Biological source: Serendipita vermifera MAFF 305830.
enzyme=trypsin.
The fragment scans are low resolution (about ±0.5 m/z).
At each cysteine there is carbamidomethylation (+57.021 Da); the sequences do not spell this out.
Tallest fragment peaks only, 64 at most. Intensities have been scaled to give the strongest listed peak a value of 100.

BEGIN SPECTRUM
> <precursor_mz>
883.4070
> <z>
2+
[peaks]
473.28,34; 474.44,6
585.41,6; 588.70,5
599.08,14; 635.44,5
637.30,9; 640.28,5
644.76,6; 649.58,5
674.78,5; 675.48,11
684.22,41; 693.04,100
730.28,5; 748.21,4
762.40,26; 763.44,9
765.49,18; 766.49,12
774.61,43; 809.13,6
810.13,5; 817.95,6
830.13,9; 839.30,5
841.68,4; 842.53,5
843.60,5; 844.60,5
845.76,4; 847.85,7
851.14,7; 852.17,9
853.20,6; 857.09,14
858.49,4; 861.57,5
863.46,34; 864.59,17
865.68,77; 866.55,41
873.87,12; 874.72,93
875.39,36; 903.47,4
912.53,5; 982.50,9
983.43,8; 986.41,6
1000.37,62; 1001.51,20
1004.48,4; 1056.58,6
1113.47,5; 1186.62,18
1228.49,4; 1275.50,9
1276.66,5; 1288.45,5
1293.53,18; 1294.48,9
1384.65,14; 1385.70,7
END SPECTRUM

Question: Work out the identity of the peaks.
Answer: 473.28 y4; 675.48 y6 +SD; 762.40 y7 +S; 863.46 y8 +T; 1000.37 y9 +H; 1186.62 y10 +W; 1384.65 y12 +PT; 693.04 y12^2+; 774.61 y13^2+ +Y; 817.95 y14^2+ +S; 903.47 b7; 1004.48 b8 +T; 1293.53 b11 +SSD; 982.50 y9-H2O; 765.49 y13-H2O^2+; 986.41 b8-H2O; 1275.50 b11-H2O; 874.72 precursor-H2O^2+; 474.44 y4 M+1; 763.44 y7 M+1; 864.59 y8 M+1; 1001.51 y9 M+1; 1276.66 b11-H2O M+1; 1294.48 b11 M+1; 1385.70 y12 M+1

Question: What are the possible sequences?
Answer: MSYPTWHTSSDNIAR
Estimated probability: 99%

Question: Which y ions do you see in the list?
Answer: y4, y6, y7, y8, y9, y10, y12, y13 and y14.